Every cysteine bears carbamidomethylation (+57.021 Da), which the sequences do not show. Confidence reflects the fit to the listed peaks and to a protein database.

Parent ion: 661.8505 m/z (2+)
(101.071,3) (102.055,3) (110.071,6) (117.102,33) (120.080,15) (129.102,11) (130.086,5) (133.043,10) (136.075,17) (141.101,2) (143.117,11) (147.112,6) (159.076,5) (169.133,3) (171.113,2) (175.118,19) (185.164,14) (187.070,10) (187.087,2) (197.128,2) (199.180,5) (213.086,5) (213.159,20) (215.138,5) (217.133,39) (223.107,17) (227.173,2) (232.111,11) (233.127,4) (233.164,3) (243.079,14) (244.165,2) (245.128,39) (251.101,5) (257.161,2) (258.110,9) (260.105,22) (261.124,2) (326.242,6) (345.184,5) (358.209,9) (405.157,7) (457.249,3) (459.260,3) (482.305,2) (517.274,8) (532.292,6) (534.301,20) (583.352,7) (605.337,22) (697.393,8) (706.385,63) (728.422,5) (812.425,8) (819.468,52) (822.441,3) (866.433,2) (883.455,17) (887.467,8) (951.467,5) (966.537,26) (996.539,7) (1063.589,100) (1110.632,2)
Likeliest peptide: VCPFITAPYVR (prob. 0.99)
Mods: only the fixed ones | Formula: C62H95N15O15S | Monoisotopic mass: 1321.6853 Da | Matched intensity: 64% | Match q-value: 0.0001 | Protein: NADH dehydrogenase [ubiquinone] 1 alpha subcomplex subunit 9, mitochondrial (MEDL_16880, A0A8S3R5Y8) | Species: Mytilus edulis | Observed mass: 1321.686 Da | Stretches of unproven order: V1-C2, P8-V10
Peak identities:
m/z 120.080: F immonium
m/z 133.043: C(cam) immonium
m/z 136.075: Y immonium
m/z 175.118: y1
m/z 197.128: internal IT-H2O
m/z 215.138: internal IT
m/z 217.133: internal PF-CO
m/z 232.111: a2
m/z 233.127: internal PY-CO
m/z 245.128: internal PF
m/z 257.161: y2-NH3
m/z 260.105: b2
m/z 261.124: internal PY
m/z 345.184: y6-NH3++
m/z 358.209: internal PFI
m/z 405.157: internal CPF
m/z 459.260: internal PFIT
m/z 517.274: y4-NH3
m/z 534.301: y4
m/z 605.337: y5
m/z 706.385: y6
m/z 819.468: y7
m/z 966.537: y8
m/z 1063.589: y9

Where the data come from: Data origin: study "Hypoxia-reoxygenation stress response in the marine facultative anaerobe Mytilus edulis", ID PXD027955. This sample is of Mytilus edulis origin. Recorded for this sample: material: digestive gland mitochondria; extract: phosphoprotein enrichment; treatment: normoxic control. The proteins underwent trypsin digestion. Data were collected on Q Exactive.